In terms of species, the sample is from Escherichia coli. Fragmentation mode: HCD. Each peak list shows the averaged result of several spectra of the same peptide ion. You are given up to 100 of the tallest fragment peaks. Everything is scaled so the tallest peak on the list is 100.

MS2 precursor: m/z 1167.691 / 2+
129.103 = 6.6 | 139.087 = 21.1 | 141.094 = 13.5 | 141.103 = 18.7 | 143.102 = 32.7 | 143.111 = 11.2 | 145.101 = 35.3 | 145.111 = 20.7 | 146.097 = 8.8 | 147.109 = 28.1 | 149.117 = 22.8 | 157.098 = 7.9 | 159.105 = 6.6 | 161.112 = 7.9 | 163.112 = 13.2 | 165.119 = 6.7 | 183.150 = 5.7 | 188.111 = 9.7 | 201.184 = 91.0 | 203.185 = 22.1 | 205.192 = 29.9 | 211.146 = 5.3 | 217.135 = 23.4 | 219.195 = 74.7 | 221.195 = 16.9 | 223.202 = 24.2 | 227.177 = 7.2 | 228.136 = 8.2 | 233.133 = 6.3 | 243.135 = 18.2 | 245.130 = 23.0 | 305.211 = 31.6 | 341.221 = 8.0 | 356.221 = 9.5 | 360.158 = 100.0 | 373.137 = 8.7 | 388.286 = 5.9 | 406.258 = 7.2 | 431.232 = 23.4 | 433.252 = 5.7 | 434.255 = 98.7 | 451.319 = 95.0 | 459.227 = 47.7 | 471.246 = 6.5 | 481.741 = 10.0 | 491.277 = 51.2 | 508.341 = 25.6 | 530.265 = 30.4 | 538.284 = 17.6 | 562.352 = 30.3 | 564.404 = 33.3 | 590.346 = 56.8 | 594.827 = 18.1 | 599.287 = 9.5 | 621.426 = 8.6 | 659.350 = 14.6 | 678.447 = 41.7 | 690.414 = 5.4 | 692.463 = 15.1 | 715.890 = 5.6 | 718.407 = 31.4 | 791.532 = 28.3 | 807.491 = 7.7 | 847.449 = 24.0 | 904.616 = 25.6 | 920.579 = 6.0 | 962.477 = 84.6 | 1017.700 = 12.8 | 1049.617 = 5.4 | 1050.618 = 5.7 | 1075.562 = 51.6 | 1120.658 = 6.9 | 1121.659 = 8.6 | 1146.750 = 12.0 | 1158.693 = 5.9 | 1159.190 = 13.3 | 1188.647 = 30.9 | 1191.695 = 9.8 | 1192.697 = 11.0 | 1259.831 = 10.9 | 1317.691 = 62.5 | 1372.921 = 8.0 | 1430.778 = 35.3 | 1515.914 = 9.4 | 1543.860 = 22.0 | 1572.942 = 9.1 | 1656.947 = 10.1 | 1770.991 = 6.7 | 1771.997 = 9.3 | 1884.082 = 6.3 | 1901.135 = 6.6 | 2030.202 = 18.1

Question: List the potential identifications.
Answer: (itraq8)-EGVQEDILEILLNLK(itraq8)
Match probability: 99%

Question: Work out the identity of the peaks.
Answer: 451.319: y1 +K(itraq8) | 564.404: y2 +L | 678.447: y3 +N | 791.532: y4 +L | 904.616: y5 +L | 1017.700: y6 +I | 1146.750: y7 +E | 1259.831: y8 +L | 1372.921: y9 +I | 1901.135: y14 | 434.255: b1 +(itraq8)-E | 491.277: b2 +G | 590.346: b3 +V | 718.407: b4 +Q | 847.449: b5 +E | 962.477: b6 +D | 1075.562: b7 +I | 1188.647: b8 +L | 1317.691: b9 +E | 1430.778: b10 +I | 1543.860: b11 +L | 1656.947: b12 +L | 1770.991: b13 +N | 1884.082: b14 +L | 406.258: a1 | 562.352: a3 | 690.414: a4 | 1158.693: precursor-H2O²⁺ | 1159.190: precursor-NH3²⁺ | 129.103: int. GV-CO | 157.098: int. GV | 227.177: int. IL | 228.136: int. VQ | 243.135: int. LE | 341.221: int. LLN | 356.221: int. ILE | 373.137: int. QED | 471.246: int. EDIL | 305.211: tag ion | 1771.997: b13 M+1

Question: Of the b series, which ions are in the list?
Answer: b1, b2, b3, b4, b5, b6, b7, b8, b9, b10, b11, b12, b13 and b14.